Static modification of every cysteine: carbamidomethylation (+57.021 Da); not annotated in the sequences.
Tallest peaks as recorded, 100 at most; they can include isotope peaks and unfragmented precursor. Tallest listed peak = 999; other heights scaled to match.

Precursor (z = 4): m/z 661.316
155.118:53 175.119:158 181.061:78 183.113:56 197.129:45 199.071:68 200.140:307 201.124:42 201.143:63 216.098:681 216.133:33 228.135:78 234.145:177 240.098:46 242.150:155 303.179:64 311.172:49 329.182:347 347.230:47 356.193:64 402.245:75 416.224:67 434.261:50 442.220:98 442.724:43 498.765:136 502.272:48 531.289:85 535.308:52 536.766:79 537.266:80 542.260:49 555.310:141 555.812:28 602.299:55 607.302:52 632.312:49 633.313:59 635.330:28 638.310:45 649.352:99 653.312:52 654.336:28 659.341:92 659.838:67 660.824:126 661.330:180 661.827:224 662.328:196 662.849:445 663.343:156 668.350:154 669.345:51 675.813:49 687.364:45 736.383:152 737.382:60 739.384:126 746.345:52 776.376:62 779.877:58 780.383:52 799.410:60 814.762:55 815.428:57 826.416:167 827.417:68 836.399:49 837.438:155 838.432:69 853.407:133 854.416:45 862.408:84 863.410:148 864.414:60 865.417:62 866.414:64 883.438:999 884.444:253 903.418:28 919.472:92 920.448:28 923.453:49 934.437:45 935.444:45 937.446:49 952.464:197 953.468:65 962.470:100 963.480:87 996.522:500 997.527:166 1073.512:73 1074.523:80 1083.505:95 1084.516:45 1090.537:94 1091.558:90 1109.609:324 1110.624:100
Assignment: MKKEDNIQAKEENMDTSNTSISK with an M+1 precursor, probability 50% / MKKEDNIQ[+0.9840]AKEENMDTSNTSISK, probability 25% / MKKEDN[+0.9840]IQAKEENMDTSNTSISK, probability 5% / MKKEDNIQAKEEN[+0.9840]MDTSNTSISK, probability 5%
Species: Homo sapiens
Neutral mass: 2641.235 Da (M+1 peak)
Labelled peaks, assuming the first: 216.133 (y2-H2O), 234.145 (y2), 347.230 (y3), 434.261 (y4), 535.308 (y5), 542.260 (y10 2+), 632.312 (b5), 633.313 (b5 13C), 649.352 (y6), 736.383 (y7), 737.382 (y7 13C), 746.345 (b6), 779.877 (b13 2+), 780.383 (b13 2+ 13C), 836.399 (b14-H2O 2+), 837.438 (y8), 934.437 (y9-H2O), 935.444 (y9-H2O 13C), 952.464 (y9), 953.468 (y9 13C), 1083.505 (y10), 1084.516 (y10 13C)

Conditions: Sample organism: Homo sapiens. Conditions of this sample: extract: multiplexed inhibitor bead enrichment, on-bead trypsin digestion; method: Q Exactive LC-MS/MS. enzyme=trypsin. Fragmentation | HCD.